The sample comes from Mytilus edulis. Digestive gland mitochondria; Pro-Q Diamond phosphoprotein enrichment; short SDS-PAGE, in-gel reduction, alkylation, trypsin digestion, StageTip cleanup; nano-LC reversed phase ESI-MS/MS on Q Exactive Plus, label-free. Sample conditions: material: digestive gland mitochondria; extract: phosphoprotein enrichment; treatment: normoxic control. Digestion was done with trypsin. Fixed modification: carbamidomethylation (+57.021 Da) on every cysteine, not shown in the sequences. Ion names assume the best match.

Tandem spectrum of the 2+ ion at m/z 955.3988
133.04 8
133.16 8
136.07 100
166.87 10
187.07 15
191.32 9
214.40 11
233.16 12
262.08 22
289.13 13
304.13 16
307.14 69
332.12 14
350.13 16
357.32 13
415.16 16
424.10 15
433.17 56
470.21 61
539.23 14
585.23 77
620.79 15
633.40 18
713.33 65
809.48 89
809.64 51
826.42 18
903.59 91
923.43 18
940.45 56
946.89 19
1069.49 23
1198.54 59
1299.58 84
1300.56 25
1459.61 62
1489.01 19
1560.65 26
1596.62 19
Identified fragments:
307.14 → y2
470.21 → y3
585.23 → y4
713.33 → y5
826.42 → y6
940.45 → y7
1069.49 → y8
1198.54 → y9
1299.58 → y10
1459.61 → y11
1560.65 → y12
187.07 → b2
350.13 → b3
289.13 → y2-H2O
923.43 → y7-NH3
332.12 → b3-H2O
433.17 → b4-H2O
946.89 → parent-NH3²⁺
262.08 → int. TC
133.04 → C(cam) immonium
136.07 → Y immonium
Assignment: EGYTCTEENIKDYCK, probability 0.99
Mods: only the fixed ones; Chemical formula: C79H120N20O31S2; Precursor error: -2.1 ppm; Matched intensity: 66%; Bonds covered: 12 of 14; Neutral mass: 1908.783 Da